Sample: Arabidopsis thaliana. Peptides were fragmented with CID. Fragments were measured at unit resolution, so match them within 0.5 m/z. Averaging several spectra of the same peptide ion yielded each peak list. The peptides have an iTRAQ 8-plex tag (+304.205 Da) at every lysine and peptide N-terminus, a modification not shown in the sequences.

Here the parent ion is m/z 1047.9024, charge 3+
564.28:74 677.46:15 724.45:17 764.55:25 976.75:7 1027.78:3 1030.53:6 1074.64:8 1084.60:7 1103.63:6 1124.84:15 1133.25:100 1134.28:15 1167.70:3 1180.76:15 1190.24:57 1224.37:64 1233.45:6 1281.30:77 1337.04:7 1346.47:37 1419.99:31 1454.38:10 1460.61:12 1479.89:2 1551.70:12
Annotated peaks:
564.28  y2 +IK
677.46  y3 +I
764.55  y4 +S
976.75  y6 +VL
1103.63  y17++
724.45  b4
1551.70  b12
1133.25  b18++
1233.45  b20++ +LS
1346.47  b22++ +II
1074.64  b17-H2O++
1180.76  b19-H2O++
1224.37  b20-H2O++
1337.04  b22-H2O++
Candidates: {"NGTFPDPTSTDNPEFQIVLSIIK": "90%"}
Mods: only the fixed ones
Molecular formula: C128[13C]14H225N33[15N]2O44
Theoretical neutral mass: 3140.6855 Da
Explained intensity: 62%
Backbone bonds with an ion: 9 of 22
Taxon: Arabidopsis thaliana
Residues the ladder does not order: N1-F4, P5-D6, P7-N12, P13-I17